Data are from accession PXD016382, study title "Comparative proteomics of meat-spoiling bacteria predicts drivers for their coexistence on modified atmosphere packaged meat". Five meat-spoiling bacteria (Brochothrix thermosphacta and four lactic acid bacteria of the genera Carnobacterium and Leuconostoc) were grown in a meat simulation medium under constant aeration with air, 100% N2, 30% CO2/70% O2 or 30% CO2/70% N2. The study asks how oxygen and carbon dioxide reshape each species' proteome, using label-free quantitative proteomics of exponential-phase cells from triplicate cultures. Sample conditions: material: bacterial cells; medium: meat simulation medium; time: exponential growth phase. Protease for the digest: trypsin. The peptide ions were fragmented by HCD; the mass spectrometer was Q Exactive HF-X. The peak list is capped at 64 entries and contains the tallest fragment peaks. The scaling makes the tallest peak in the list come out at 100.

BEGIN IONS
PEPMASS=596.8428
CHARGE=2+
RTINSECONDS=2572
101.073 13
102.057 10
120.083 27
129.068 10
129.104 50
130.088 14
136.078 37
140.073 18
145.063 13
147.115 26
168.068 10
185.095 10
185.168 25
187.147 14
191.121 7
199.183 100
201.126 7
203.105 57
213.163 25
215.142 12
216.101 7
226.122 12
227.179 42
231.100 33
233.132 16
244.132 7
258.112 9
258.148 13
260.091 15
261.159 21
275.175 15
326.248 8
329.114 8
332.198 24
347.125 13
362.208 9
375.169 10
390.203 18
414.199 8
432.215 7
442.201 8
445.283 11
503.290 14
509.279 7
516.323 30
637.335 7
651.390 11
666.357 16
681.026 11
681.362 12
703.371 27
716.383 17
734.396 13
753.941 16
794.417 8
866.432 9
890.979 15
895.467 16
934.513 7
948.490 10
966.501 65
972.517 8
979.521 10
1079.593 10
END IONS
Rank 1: IIATQYLDQK
Posterior probability: 0.99
Precursor mass error: +17.7 ppm | Explained intensity: 41% | Cleavages seen: 9 of 9 | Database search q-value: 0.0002 | Species: Carnobacterium maltaromaticum | Precursor neutral mass: 1191.671 Da | Order not shown by the fragments: none
Ions assigned:
m/z 101.073: immonium Q
m/z 129.104: y(1)-H2O
m/z 130.088: y(1)-NH3
m/z 136.078: immonium Y
m/z 147.115: y(1)
m/z 199.183: a(2)
m/z 227.179: b(2)
m/z 258.148: y(2)-NH3
m/z 275.175: y(2)
m/z 390.203: y(3)
m/z 503.290: y(4)
m/z 666.357: y(5)
m/z 794.417: y(6)
m/z 895.467: y(7)
m/z 948.490: y(8)-H2O
m/z 966.501: y(8)
m/z 1079.593: y(9)